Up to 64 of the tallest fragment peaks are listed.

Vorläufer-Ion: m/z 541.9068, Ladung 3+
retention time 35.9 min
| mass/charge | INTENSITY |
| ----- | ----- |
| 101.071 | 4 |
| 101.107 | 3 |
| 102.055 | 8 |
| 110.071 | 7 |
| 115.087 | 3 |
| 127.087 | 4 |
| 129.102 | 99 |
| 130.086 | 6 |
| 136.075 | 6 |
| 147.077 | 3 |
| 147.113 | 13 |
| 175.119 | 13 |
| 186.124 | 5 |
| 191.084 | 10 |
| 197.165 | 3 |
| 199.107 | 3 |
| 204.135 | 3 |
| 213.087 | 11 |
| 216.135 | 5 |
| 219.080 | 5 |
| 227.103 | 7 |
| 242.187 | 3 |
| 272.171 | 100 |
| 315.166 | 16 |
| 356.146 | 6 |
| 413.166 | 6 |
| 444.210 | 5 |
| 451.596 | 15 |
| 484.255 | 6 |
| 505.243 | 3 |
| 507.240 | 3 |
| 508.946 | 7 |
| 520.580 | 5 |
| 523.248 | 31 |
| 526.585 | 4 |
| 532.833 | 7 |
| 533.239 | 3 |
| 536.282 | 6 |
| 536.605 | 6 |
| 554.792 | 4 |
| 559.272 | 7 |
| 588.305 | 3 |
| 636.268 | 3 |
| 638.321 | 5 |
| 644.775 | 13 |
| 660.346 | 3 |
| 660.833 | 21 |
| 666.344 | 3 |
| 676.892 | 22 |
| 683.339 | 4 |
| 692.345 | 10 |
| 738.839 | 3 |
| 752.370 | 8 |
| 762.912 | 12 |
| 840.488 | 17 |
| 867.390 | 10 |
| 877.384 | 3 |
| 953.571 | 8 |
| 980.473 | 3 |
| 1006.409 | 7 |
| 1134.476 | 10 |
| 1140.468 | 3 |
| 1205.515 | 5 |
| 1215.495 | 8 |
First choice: M(+15.99)AQEERYSEPDPR - 90%
PTMs: oxidation on M1 | Monoisotopic mass: 1622.6995 Da | Backbone bonds with an ion: 5 of 12
Identified fragments: y2 at 272.171 | y1 at 175.119 | a2 at 191.084 | Imm-E at 102.055 | Imm-Y at 136.075 | y4 at 484.255 | b2 at 219.080 | Imm-Q at 101.071 | b9 at 1140.468 | y12²⁺ at 738.839

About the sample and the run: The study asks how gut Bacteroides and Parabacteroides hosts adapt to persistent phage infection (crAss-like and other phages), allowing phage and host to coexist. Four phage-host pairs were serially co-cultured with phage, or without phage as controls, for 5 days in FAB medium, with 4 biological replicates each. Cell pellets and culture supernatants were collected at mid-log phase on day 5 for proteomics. The digest was prepared with trypsin. MS/MS on Orbitrap Exploris 480, fragmentation by HCD.